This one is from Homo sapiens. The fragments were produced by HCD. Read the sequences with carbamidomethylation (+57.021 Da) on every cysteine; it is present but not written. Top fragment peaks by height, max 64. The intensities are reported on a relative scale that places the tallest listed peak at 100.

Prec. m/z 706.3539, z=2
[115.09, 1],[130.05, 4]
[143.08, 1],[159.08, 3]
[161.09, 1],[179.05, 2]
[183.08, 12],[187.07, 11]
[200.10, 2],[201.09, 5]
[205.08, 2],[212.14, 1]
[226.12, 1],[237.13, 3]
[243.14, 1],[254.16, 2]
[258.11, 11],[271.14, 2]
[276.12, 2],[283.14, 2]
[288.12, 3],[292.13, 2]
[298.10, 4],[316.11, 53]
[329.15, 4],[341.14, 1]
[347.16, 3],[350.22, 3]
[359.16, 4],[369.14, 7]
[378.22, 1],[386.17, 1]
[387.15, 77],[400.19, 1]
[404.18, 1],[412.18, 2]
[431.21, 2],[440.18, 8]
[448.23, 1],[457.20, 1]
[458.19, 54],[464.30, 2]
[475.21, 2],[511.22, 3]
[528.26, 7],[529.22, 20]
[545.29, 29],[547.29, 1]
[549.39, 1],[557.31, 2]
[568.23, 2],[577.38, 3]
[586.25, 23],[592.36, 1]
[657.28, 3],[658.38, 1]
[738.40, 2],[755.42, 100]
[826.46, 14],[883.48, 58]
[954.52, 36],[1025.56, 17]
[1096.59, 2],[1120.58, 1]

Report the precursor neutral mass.
Evaluating 2 × (m/z − 1.00728) gives 1410.693 Da.

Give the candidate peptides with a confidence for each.
(ac)-SADAAAGAPLPRLC (confidence 99%)

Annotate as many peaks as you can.
AA-28 internal = 115.09, b1 = 130.05, AA internal = 143.08, AD-28 internal = 159.08, y1 = 179.05, b2-18 = 183.08, AD internal = 187.07, AAG internal = 200.10, b2 = 201.09, GAP internal = 226.12, PR internal = 254.16, ADA internal = 258.11, AAAG internal = 271.14, a3 = 288.12, y2 = 292.13, b3-18 = 298.10, b3 = 316.11, ADAA internal = 329.15, a4 = 359.16, b4-18 = 369.14, b4 = 387.15, y3-17 = 431.21, b5-18 = 440.18, y3 = 448.23, b5 = 458.19, PLPR internal = 464.30, b6-18 = 511.22, y4-17 = 528.26, b6 = 529.22, y4 = 545.29, b7-18 = 568.23, PLPRL internal = 577.38, b7 = 586.25, b8 = 657.28, y6-17 = 738.40, y6 = 755.42, y7 = 826.46, y8 = 883.48, y9 = 954.52, y10 = 1025.56, y11 = 1096.59, b12 = 1120.58